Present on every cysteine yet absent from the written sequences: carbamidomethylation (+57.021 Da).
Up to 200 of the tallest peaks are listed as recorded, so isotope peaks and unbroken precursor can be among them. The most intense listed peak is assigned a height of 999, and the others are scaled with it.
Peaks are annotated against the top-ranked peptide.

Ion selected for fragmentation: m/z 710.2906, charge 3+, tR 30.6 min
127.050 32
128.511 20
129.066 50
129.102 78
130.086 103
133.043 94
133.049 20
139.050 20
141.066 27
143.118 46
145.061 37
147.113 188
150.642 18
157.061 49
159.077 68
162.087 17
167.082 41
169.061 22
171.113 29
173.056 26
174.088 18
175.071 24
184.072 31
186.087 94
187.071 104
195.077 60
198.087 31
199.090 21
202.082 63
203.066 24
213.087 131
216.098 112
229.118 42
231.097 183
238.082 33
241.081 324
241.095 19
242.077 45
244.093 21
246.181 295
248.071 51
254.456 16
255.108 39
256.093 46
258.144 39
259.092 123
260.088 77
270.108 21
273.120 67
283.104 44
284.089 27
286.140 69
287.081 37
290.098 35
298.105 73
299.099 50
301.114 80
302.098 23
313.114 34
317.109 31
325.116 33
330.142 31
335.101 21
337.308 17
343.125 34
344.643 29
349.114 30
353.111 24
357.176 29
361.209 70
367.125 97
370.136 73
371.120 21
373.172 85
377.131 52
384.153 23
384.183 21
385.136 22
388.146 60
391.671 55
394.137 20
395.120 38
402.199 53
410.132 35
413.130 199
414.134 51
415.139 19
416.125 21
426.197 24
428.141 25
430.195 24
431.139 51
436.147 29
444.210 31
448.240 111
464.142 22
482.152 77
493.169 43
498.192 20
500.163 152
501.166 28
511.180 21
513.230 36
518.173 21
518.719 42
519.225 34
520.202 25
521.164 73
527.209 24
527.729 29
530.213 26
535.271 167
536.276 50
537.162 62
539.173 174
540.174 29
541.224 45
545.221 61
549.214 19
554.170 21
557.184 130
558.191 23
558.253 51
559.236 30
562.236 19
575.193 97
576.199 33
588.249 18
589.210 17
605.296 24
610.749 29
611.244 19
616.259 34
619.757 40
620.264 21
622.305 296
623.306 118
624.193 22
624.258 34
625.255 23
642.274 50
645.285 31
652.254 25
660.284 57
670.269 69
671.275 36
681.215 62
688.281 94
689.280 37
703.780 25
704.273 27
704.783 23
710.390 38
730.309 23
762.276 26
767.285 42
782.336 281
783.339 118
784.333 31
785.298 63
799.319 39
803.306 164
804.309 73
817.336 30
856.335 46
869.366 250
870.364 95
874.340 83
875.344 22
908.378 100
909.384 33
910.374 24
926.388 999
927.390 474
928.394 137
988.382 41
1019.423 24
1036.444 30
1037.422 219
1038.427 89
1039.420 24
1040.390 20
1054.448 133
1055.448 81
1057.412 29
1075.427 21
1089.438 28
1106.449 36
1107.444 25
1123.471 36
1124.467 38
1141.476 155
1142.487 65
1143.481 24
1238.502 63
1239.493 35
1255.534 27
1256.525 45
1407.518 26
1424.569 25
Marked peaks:
m/z 147.113: y_1
m/z 246.181: y_2
m/z 361.209: y_3
m/z 448.240: y_4
m/z 535.271: y_5
m/z 622.305: y_6
m/z 782.336: y_7
m/z 391.671: y_7++
m/z 869.366: y_8
m/z 926.388: y_9
m/z 1054.448: y_10
m/z 527.729: y_10++
m/z 1141.476: y_11
m/z 1255.534: y_12
m/z 624.258: y_19+++
m/z 259.092: b_2
m/z 431.139: b_4
m/z 518.173: b_5
m/z 575.193: b_6
m/z 688.281: b_7
m/z 803.306: b_8
m/z 874.340: b_9
m/z 988.382: b_10
m/z 1075.427: b_11
m/z 129.102: y_1-H2O
m/z 130.086: y_1-NH3
m/z 908.378: y_9-H2O
m/z 1036.444: y_10-H2O
m/z 1037.422: y_10-NH3
m/z 518.719: y_10-H2O++
m/z 1123.471: y_11-H2O
m/z 562.236: y_11-H2O++
m/z 1238.502: y_12-NH3
m/z 619.757: y_12-NH3++
m/z 1424.569: y_14-NH3
m/z 241.081: b_2-H2O
m/z 298.105: b_3-H2O
m/z 413.130: b_4-H2O
m/z 500.163: b_5-H2O
m/z 557.184: b_6-H2O
m/z 670.269: b_7-H2O
m/z 785.298: b_8-H2O
m/z 856.335: b_9-H2O
m/z 1057.412: b_11-H2O
m/z 231.097: a_2
m/z 660.284: a_7
m/z 127.050: SG-H2O internal
m/z 143.118: GI-CO internal
m/z 145.061: SG internal
m/z 157.061: SS-H2O internal
m/z 159.077: EG-CO internal
m/z 169.061: EG-H2O internal
m/z 171.113: GI internal
m/z 173.056: GD internal
m/z 174.088: NS-CO internal
m/z 175.071: SS internal
m/z 184.072: NS-H2O internal
m/z 186.087: AN internal
m/z 187.071: EG internal
m/z 198.087: SQ-H2O internal
m/z 202.082: NS internal
m/z 203.066: DS internal
m/z 216.098: SQ internal
m/z 229.118: ID internal
m/z 242.077: GDS-H2O internal
m/z 248.071: SC internal
m/z 255.108: ANS-H2O internal
m/z 258.144: SGI internal
m/z 260.088: GDS internal
m/z 273.120: ANS internal
m/z 284.089: EGD-H2O internal
m/z 286.140: GID internal
m/z 290.098: SSD internal
m/z 301.114: DAN internal
m/z 302.098: EGD internal
m/z 317.109: GDSG internal
m/z 330.142: NSQ internal
m/z 335.101: SCS internal
m/z 357.176: GIDA internal
m/z 373.172: DSGI internal
m/z 377.131: SSSD internal
m/z 388.146: DANS internal
m/z 133.043: Imm-C(cam)
m/z 414.134: b_4-H2O iso1
m/z 415.139: b_4-H2O iso2
m/z 501.166: b_5-H2O iso1
m/z 519.225: y_10-H2O++ iso1
m/z 536.276: y_5 iso1
m/z 558.191: b_6-H2O iso1
m/z 576.199: b_6 iso1
m/z 620.264: y_12-NH3++ iso1
m/z 623.306: y_6 iso1
m/z 671.275: b_7-H2O iso1
m/z 689.280: b_7 iso1
m/z 783.339: y_7 iso1
m/z 804.309: b_8 iso1
m/z 870.364: y_8 iso1
m/z 875.344: b_9 iso1
m/z 909.384: y_9-H2O iso1
m/z 927.390: y_9 iso1
m/z 928.394: y_9 iso2
m/z 1038.427: y_10-NH3 iso1
m/z 1055.448: y_10 iso1
m/z 1124.467: y_11-H2O iso1
m/z 1142.487: y_11 iso1
m/z 1143.481: y_11 iso2
Putative peptide: EEGDSGIDANSQGSCSSSDVK
P(correct): 99%
Modifications: only the fixed ones
Calculated monoisotopic mass: 2127.8498 Da
Mass error: +0.1 ppm
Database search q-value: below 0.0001
Protein: Ankyrin repeat domain-containing protein 17 isoform X1 (LOC113496677, A0A7E5VUF2)
Residues: 1709-1729
Taxon: Trichoplusia ni

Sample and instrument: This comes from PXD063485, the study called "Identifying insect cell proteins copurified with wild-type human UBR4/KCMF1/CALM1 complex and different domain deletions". Sample: Trichoplusia ni. The sample: strain: High Five cells; material: purified recombinant human UBR4/KCMF1/CALM1 complex with copurified insect proteins; extract: HisTrap affinity and size-exclusion purification. Peptides were produced with trypsin as the protease. Acquired on Orbitrap Exploris 480 with HCD.